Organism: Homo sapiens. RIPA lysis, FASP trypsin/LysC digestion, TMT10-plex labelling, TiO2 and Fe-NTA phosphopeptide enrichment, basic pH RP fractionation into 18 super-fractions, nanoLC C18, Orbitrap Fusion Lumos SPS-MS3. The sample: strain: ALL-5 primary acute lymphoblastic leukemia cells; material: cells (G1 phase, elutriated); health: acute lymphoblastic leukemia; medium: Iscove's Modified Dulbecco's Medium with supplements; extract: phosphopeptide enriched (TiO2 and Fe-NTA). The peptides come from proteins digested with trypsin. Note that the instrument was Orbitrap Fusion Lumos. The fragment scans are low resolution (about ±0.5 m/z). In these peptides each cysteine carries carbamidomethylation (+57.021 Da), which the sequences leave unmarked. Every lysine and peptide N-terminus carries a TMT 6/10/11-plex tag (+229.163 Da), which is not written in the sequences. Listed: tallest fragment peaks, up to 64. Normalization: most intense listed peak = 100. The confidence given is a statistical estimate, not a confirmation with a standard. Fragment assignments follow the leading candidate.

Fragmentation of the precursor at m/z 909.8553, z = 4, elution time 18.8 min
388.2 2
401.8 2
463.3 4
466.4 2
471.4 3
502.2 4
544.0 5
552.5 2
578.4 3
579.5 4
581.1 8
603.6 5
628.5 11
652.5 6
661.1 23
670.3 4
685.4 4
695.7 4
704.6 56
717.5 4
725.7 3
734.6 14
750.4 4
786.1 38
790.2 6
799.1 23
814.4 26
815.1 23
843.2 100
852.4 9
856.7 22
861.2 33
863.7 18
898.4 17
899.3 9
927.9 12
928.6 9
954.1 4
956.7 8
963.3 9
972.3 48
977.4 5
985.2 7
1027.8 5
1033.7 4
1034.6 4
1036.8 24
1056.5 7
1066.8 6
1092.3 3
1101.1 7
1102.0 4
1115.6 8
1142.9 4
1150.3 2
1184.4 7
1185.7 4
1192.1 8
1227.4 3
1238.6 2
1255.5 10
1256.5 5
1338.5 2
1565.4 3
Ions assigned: 463.3 -> y2 +SK | 578.4 -> y3 +D | 466.4 -> y6(2+) +ESH | 581.1 -> y9(2+) +GTA | 661.1 -> y10(2+) +C | 704.6 -> y11(2+) +S | 814.4 -> y13(2+) +GY | 972.3 -> y16(2+) +EEG | 1036.8 -> y17(2+) +E | 1101.1 -> y18(2+) +E | 861.2 -> y21(3+) +QAT[Phospho] | 717.5 -> b5 | 1056.5 -> b8 +S[Phospho]GD | 1184.4 -> b9 +Q | 1255.5 -> b10 +A | 628.5 -> b10(2+) | 1115.6 -> b18(2+) | 898.4 -> y15-18(2+) | 1338.5 -> b11-98 | 799.1 -> b13-98(2+) | 863.7 -> b14-98(2+) | 927.9 -> b15-98(2+) | 956.7 -> b16-98(2+) | 734.6 -> y18(3+) or b12-98(2+) | 843.2 -> y14(2+) or b7-98 | 963.3 -> y16-18(2+) or y16-17(2+) | 1256.5 -> b10 M+1
Call: DSGNNS[Phospho]GDQAT[Phospho]EEEEGGYSCGTAESHDSK
How sure: strong, 85%
Next best: DS[Phospho]GNNSGDQAT[Phospho]EEEEGGYSCGTAESHDSK [very weak, 15%]
Too few site-determining ions to place the modification firmly.
Modifications: phosphorylation on S6 and phosphorylation on T11
Formula: C131[13C]8H214N38[15N]2O68P2S
Calculated monoisotopic mass: 3635.3922 Da
Mass error: -0.0 ppm
Explained intensity: 68%
From protein: Trimethylguanosine synthase (TGS1, Q96RS0)
Position in protein: 50-78
Neutral mass: 3635.392 Da
Order taken from the database: D1-N5, S6-D8, E14-G16, G17-Y18, G21-A23, E24-H26, S28-K29